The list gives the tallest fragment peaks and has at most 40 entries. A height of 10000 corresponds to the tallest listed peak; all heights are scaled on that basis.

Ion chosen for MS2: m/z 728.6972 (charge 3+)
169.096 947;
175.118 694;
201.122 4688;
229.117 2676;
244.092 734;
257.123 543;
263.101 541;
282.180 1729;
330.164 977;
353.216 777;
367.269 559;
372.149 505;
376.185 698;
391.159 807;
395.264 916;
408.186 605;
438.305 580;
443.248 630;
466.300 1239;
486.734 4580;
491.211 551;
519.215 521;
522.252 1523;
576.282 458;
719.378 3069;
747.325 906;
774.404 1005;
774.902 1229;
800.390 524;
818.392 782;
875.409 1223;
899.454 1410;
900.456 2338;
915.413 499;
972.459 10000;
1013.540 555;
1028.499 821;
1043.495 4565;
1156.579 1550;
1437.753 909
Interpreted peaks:
- 175.12: y1
- 576.28: y4
- 818.39: y7
- 875.41: y8
- 972.46: y9
- 486.73: y9++
- 1043.50: y10
- 522.25: y10++
- 1156.58: y11
- 1437.75: y14
- 719.38: y14++
- 229.12: b2
- 376.19: b3
- 491.21: b4
- 747.33: b6
- 915.41: b8
- 1028.50: b9
- 774.40: y15-H2O++
- 774.90: y15-NH3++
- 201.12: a2
- 169.10: int(PA)
- 244.09: int(DQ)
- 257.12: int(QQ)
- 263.10: int(FD)
- 282.18: int(PAL)
- 372.15: int(DQQ)
- 391.16: int(FDQ)
- 395.26: int(PALI)
- 466.30: int(PALIA)
- 519.22: int(FDQQ)
Rank 1: DLFDQQPALIAPGGNAYTHR [secure]
Molecular formula: C97H146N28O30; Theoretical neutral mass: 2183.0760 Da; Mass error: -2.8 ppm; Matched intensity: 85%; Bonds covered: 12 of 19; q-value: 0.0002; Observed mass: 2183.070 Da; Residues the ladder does not order: D1-L2, P7-A8, G14-A16, Y17-H19

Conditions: Proteolysis was carried out with trypsin. Fragmentation: HCD; instrument: Q Exactive.